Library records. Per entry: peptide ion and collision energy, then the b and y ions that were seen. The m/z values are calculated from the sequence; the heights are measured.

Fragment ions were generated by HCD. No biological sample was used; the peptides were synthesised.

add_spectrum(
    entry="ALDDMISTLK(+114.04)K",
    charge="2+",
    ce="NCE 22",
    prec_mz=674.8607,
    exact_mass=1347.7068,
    peaks=[(147.113, 0.150, "y1"), (185.128, 0.170, "b2"), (300.155, 0.470, "b3"), (389.251, 0.130, "y2"), (415.182, 0.150, "b4"), (502.335, 0.100, "y3"), (525.287, 0.060, "y8 2+"), (546.223, 0.360, "b5"), (582.800, 0.410, "y9 2+"), (603.382, 0.170, "y4"), (639.342, 0.190, "y10 2+"), (659.307, 0.320, "b6"), (690.414, 1.000, "y5"), (746.339, 0.070, "b7"), (803.499, 0.500, "y6"), (934.539, 0.180, "y7"), (960.471, 0.030, "b9"), (1049.566, 0.530, "y8"), (1164.593, 0.390, "y9"), (1202.609, 0.120, "b10")]
)

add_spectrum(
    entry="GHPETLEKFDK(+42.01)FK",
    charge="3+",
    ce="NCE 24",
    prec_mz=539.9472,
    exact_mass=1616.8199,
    peaks=[(147.113, 0.010, "y1"), (195.088, 0.260, "b2"), (427.742, 0.010, "y6 2+"), (464.287, 0.010, "y3"), (579.314, 0.020, "y4"), (599.329, 0.030, "y9 2+"), (663.851, 0.020, "y10 2+"), (712.377, 1.000, "y11 2+"), (726.382, 0.040, "y5"), (764.357, 0.020, "b7"), (854.477, 0.010, "y6"), (983.520, 0.010, "y7"), (1197.651, 0.010, "y9")]
)

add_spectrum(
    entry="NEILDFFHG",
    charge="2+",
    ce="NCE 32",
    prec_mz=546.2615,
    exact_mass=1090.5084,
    peaks=[(213.098, 1.000, "y2"), (244.093, 0.990, "b2"), (357.177, 0.380, "b3"), (360.167, 0.220, "y3"), (507.235, 0.310, "y4"), (622.262, 0.530, "y5"), (735.346, 0.990, "y6"), (848.430, 0.540, "y7")]
)